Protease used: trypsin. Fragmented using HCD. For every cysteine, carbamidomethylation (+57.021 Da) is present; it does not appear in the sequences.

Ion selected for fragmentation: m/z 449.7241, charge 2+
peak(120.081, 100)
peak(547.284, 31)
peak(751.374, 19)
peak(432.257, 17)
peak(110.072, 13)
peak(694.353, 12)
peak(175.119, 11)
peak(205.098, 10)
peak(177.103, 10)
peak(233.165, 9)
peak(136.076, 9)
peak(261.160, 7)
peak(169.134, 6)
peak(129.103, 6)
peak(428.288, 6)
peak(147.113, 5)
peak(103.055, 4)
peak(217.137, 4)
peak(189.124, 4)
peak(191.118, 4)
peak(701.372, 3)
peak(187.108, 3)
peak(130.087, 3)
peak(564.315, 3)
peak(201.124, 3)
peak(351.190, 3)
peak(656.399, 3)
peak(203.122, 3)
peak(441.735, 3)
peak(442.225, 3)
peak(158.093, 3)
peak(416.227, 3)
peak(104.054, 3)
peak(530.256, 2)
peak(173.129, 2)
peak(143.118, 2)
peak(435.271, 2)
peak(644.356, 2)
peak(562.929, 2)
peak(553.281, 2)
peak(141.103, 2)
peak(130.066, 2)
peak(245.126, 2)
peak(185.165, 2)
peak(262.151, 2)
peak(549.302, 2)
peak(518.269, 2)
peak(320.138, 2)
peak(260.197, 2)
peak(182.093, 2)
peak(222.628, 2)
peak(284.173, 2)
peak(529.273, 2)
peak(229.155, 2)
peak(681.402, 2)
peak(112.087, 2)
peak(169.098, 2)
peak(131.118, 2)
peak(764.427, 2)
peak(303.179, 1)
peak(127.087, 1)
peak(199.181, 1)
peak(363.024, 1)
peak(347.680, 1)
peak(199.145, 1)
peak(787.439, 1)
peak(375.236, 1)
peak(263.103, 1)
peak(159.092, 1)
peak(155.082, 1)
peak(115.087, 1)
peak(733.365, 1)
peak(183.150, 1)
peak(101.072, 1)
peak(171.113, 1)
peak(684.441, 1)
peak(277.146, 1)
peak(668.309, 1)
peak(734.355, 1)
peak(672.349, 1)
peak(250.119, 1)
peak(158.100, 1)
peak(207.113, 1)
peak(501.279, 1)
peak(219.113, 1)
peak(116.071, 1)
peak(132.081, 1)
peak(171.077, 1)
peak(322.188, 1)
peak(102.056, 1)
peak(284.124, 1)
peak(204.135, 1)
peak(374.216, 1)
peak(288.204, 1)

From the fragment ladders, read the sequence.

The precursor appears at m/z 449.7241 with charge 2+; its neutral mass is 897.434 Da.

The y ions, taken from the C-terminus, build up from water plus a proton (19.018):
y1 175.119: +156.101 = R
y2 262.151: +87.032 = S
y3 375.236: +113.085 = L/I
y4 432.257: +57.021 = G
y5 547.284: +115.027 = perhaps D
y6 694.353: +147.069 = F
y7 751.374: +57.021 = G
Whole peptide (MH+) minus the last y ion: 147.07 = F

These singly charged ions give only part of the sequence: FGF<115.027>GLSR. Each L may be isoleucine.

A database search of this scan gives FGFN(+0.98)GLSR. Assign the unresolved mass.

115.027: N(+0.98), 115.027 by calculation
The peptide's calculated mass is 897.434 Da.

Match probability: 0.99
Annotated peaks: y1 at 175.12; y2 at 262.15; y3 at 375.24; y4 at 432.26; y5 at 547.28; y6 at 694.35; y6++ at 347.68; y7 at 751.37; b2 at 205.10; y1-NH3 at 158.09; y2-NH3 at 245.13; y5-H2O at 529.27; y5-NH3 at 530.26; y7-H2O at 733.37; y7-NH3 at 734.36; a2 at 177.10; internal-GL-CO at 143.12; internal-GL at 171.11; internal-LS-CO at 173.13; internal-LS at 201.12; internal-FN(+0.98) at 263.10; immonium R-NH3 at 112.09; immonium F at 120.08